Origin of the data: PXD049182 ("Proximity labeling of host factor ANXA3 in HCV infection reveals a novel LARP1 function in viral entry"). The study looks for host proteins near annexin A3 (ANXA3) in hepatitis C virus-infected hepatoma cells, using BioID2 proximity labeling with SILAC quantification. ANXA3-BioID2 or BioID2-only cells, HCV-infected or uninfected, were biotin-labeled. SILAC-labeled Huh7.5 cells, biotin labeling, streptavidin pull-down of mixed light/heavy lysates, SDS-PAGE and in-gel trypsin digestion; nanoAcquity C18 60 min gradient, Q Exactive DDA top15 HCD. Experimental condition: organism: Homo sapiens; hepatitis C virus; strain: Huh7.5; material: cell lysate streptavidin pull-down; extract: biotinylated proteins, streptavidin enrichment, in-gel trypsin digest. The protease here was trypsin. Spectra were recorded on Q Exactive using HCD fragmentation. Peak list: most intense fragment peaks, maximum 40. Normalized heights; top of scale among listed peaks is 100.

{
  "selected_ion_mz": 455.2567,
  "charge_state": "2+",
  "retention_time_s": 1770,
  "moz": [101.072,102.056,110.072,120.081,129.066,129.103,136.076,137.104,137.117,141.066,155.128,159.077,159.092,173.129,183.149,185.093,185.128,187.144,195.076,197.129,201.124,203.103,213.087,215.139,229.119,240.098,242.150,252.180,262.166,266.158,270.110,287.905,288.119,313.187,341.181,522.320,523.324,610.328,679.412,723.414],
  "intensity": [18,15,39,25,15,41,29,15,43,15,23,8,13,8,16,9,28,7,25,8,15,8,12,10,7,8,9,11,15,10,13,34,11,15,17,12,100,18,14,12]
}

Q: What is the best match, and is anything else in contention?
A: ETGVPIAGR(+10) - 99%

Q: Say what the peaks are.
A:
- 185.128: y1
- 242.150: y2
- 313.187: y3
- 523.324: y5
- 262.166: y5^2
- 679.412: y7
- 288.119: b3
- 213.087: b2-18
- 270.110: b3-18
- 102.056: a1
- 203.103: a2

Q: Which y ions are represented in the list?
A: y1, y2, y3, y5 and y7.

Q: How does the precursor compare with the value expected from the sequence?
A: Error in ppm: +3.7 (calculated m/z 455.2550).